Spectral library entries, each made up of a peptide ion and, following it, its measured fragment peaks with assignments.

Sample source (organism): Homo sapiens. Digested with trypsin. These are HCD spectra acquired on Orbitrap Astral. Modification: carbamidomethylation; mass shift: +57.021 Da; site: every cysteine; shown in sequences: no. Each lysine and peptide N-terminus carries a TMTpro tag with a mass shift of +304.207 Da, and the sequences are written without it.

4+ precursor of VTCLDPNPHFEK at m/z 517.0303
110.071|23 [imm(H)]
116.016|12
119.081|9
125.070|5
162.103|5
166.062|15
167.082|7
175.118|5
184.110|5
188.647|10
195.076|5
207.123|15 [int. PH-CO]
212.102|25 [int. PN]
229.117|18 [int. LD]
230.170|12
235.119|39 [int. PH]
246.128|7
253.167|5
257.138|5 [int. HF-CO]
262.087|9 [int. TC]
278.675|5
285.134|5 [int. HF]
305.213|34 [cleaved tag]
310.180|7
323.228|5
326.192|5
335.694|8
354.190|6
376.289|20 [a_1]
382.186|5 [int. PHF]
388.247|5
388.287|6
391.548|6 [y_7+++]
404.283|73 [b_1]
406.268|5
410.218|5
418.308|4
429.889|5 [y_8+++]
432.246|18
432.747|33 [y_4++]
437.741|8
446.217|7 [int. PNPH]
447.238|8
451.319|30 [y_1]
461.309|11
463.754|6
467.262|6
472.271|16 [y_5-H2O++]
480.772|8
481.273|100 [y_5++]
487.318|42 [b_2-H2O]
488.664|11
504.328|8
505.331|45 [b_2]
511.227|6 [int. PHFE]
512.797|8
522.359|8
532.284|8
538.296|19 [y_6++]
543.780|26
547.360|11
562.355|8 [y_2-H2O]
573.375|7
574.349|26
580.365|30 [y_2]
586.317|5
586.822|86 [y_7++]
593.288|9
630.853|7
637.368|17 [a_3]
643.825|7
644.341|36 [y_8++]
646.424|5
647.361|12
665.362|62 [b_3]
700.877|12 [y_9++]
726.428|9
727.431|46 [y_3]
736.024|6
736.101|5
745.469|6
758.073|5
777.353|5
777.729|7
799.429|8
823.112|5
835.089|5
851.979|5
864.488|11 [y_4]
872.536|5
875.544|7
893.471|8 [b_5]
945.513|7
961.541|18 [y_5]
974.568|7
1048.597|5
1056.630|6
1079.521|19
1088.778|18
1129.732|14
Estimated probability: 0.99

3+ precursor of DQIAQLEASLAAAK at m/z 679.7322
110.071|2
143.081|2 [int. AA]
157.132|3 [int. IA-CO]
159.076|3 [int. AS]
173.129|3 [int. SL-CO]
183.076|8
185.128|6 [int. IA]
197.127|4
200.103|24 [int. AQ]
201.123|6 [int. SL]
214.156|4 [int. QI-CO]
215.139|3 [int. LE-CO]
225.123|5 [int. LE-H2O]
230.113|3
230.170|8
233.180|2
242.150|5 [int. QI]
243.133|22 [int. LE]
252.097|6
254.150|6 [int. ASL-H2O]
268.165|3
270.108|7
272.160|7 [int. ASL]
274.654|3
305.213|7 [cleaved tag]
313.186|5 [int. QIA]
314.171|7 [int. LEA]
330.694|3
331.195|31
341.146|3
343.198|3 [int. ASLA]
353.181|4 [int. QLE-H2O]
354.169|5
365.181|3
366.213|6
366.714|70
371.192|10 [int. QLE]
375.228|7
383.193|7
388.289|4
397.207|2
414.234|2
416.743|2
420.242|10 [b_1]
425.203|4
430.742|43
442.228|4 [int. AQLE]
450.314|4
451.319|67 [y_1]
464.771|2
468.281|2
473.286|2
486.787|2
487.284|46
511.250|3
521.352|6
522.357|68 [y_2]
547.298|4
548.300|49 [b_2]
551.308|2
551.804|18
575.384|3 [y_3-H2O]
581.362|3
582.369|3
587.324|5
592.391|8
593.395|68 [y_3]
614.391|2
621.837|4
630.841|4
633.389|8 [a_3]
646.416|3
660.378|4
661.385|73 [b_3]
663.428|4
664.431|45 [y_4]
668.392|5
669.399|5
673.727|2 [precursor-H2O+++]
711.886|2
713.343|2
731.416|6
732.423|73 [b_4]
749.455|4
758.418|4
777.515|4 [y_5]
793.936|3
832.481|5 [a_5]
842.472|2 [b_5-H2O]
859.475|8
860.479|100 [b_5]
864.551|9 [y_6]
907.295|5
935.585|4 [y_7]
963.125|5
973.561|18 [b_6]
1102.606|14 [b_7]
1173.643|4 [b_8]
1242.664|13 [b_9-H2O]
1260.677|2 [b_9]
Estimated probability: 0.99

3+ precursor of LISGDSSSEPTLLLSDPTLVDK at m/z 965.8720
120.081|9
136.075|7
138.058|9
153.102|8
155.082|9
171.112|34 [int. PT-CO]
181.097|69 [int. PT-H2O]
199.071|11 [int. SE-H2O]
199.108|34 [int. PT]
217.080|7 [int. SE]
230.170|14
233.179|8
255.145|9
260.086|13 [int. SGD]
292.129|15
294.181|48 [int. PTL-H2O]
296.126|7 [int. SEP-H2O]
304.231|10
305.214|17 [cleaved tag]
312.190|52 [int. PTL]
314.132|10 [int. SEP]
388.285|7
390.301|9 [a_1]
397.278|16
408.186|7
418.298|49 [b_1]
425.253|19
426.279|12
430.242|9
439.250|20
451.320|100 [y_1]
461.222|7
473.260|7
473.760|13
484.234|10
488.308|9
488.799|15 [y_6++]
499.265|10
508.772|22
514.253|7
526.290|7 [int. PTLVD]
531.381|59 [b_2]
542.787|8
551.292|7
565.799|10
566.347|74 [y_2]
568.336|12
588.267|10
590.346|16
618.413|16 [b_3]
633.850|7
638.340|8
652.010|7
652.416|15
665.417|43 [y_3]
675.443|14 [b_4]
680.851|7
681.348|9
689.851|14
694.409|13 [y_10-NH3++]
705.383|12
723.411|7
728.396|16
729.386|8
778.497|40 [y_4]
780.415|10
790.462|29 [b_5]
794.398|12
795.793|9
803.433|8
822.360|8
850.511|10
869.397|19
877.495|19 [b_6]
878.713|11
879.547|16 [y_5]
946.510|10 [b_7-H2O]
960.531|8
967.558|28
968.467|7
976.601|63 [y_6]
1033.549|13 [b_8-H2O]
1051.558|10 [b_8]
1052.559|14
1063.562|8
1069.550|9
1074.626|10
1091.623|14 [y_7]
1096.799|13
1152.615|10
1162.592|19 [b_9-H2O]
1178.661|20 [y_8]
1180.595|78 [b_9]
1342.736|19
1360.702|11 [b_11-H2O]
1449.697|21
1491.776|9 [b_12]
1514.786|7
1775.944|15
1776.975|8
Estimated probability: 0.99

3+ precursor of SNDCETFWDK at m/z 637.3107
110.071|18
116.016|11
120.080|94 [imm(F)]
141.066|4
159.091|69 [imm(W)]
167.084|7
170.059|13
175.086|7
175.118|10
195.077|8
199.071|7
202.084|4
213.087|11 [int. ET-H2O]
221.128|13
230.171|16
231.098|6 [int. ET]
233.179|6
246.128|5
247.135|4
260.104|5
261.099|5
289.202|4
293.151|4
305.212|14 [cleaved tag]
306.159|8
310.668|8
311.163|14
314.158|5
319.674|11
322.229|4
323.226|9
345.671|13
368.200|21 [y_3-NH3++]
374.237|4
388.286|8
392.245|15 [b_1]
418.186|4
447.686|4
451.319|83 [y_1]
470.197|4
470.689|4
477.734|5
478.269|4
497.215|8
502.301|4
506.290|25 [b_2]
522.353|8
560.371|4
563.814|4
564.328|12
565.345|9
566.346|100 [y_2]
579.381|5
580.391|4
609.085|4
621.316|54 [b_3]
625.807|4
630.011|5
667.905|6
668.895|4
690.336|14
691.320|5
695.373|4
695.431|4
696.378|9
703.581|10
735.408|4
738.763|10
748.398|11
752.424|60 [y_3]
753.350|5 [a_4]
754.336|6
760.207|6
761.347|5
779.672|4
781.346|19 [b_4]
793.422|4
817.474|15
848.170|4
852.477|4
882.386|7
883.492|4
899.498|7 [y_4]
910.384|26 [b_5]
930.563|6
946.493|7
949.450|6
962.863|4
967.409|4
983.440|8 [a_6]
993.421|32 [b_6-H2O]
1000.539|4 [y_5]
1000.958|5
1011.431|19 [b_6]
1012.448|4
1041.529|4
1122.590|5
1141.514|4
1158.506|18 [b_7]
1912.437|4
Estimated probability: 0.99

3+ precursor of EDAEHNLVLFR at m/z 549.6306
110.071|100 [imm(H)]
112.087|3 [imm(R-NH3)]
115.087|1
116.070|2
120.081|7 [imm(F)]
138.066|2
145.076|1
156.076|1
157.108|1 [y_1-H2O]
158.092|7 [y_1-NH3]
173.092|1
175.119|25 [y_1]
185.164|2 [int. LV-CO]
187.071|1 [int. DA]
190.097|3
200.139|3 [int. NL-CO]
207.088|2
213.160|5 [int. LV]
221.102|4
228.133|4 [int. NL]
230.169|2
233.165|3 [int. LF-CO]
235.081|1
249.098|3 [int. EH-H2O]
252.109|9 [int. HN]
261.159|2 [int. LF]
267.109|3 [int. EH]
275.126|1
305.160|11 [y_2-NH3]
320.128|1
322.187|8 [y_2]
326.243|2 [int. LVL]
327.201|6 [int. NLV]
338.144|4 [int. AEH]
347.184|2
363.146|2
364.208|1
365.196|1
381.150|1 [int. EHN]
418.244|6 [y_3-NH3]
419.242|2
420.710|4
429.717|6
434.257|7 [b_1]
434.707|2 [b_5-H2O++]
435.270|20 [y_3]
440.284|1 [int. NLVL]
441.251|4 [y_7-NH3++]
443.212|1
443.713|26 [b_5++]
449.764|13 [y_7++]
451.288|3
452.225|3
464.260|2 [int. HNLV]
478.224|2
486.739|2
491.730|2 [b_6-H2O++]
500.735|27 [b_6++]
517.311|1 [y_4-NH3]
534.338|21 [y_4]
535.348|1
543.282|2
543.953|3 [precursor-NH3+++]
557.278|8 [b_7++]
577.354|1
584.299|2
592.328|2 [a_3]
598.307|1
606.813|2 [b_8++]
619.320|1
620.320|29 [b_3]
647.422|33 [y_5]
657.406|3
658.780|1
700.849|1
721.366|9 [a_4]
727.413|3
744.440|9 [y_6-NH3]
748.360|3
749.364|54 [b_4]
761.466|60 [y_6]
772.430|5
811.746|1
881.493|3 [y_7-NH3]
886.420|1 [b_5]
898.525|11 [y_7]
1009.561|3 [y_8-H2O]
1027.563|5 [y_8]
1098.611|4 [y_9]
1213.632|3 [y_10]
1325.662|1
1342.677|1
Estimated probability: 0.99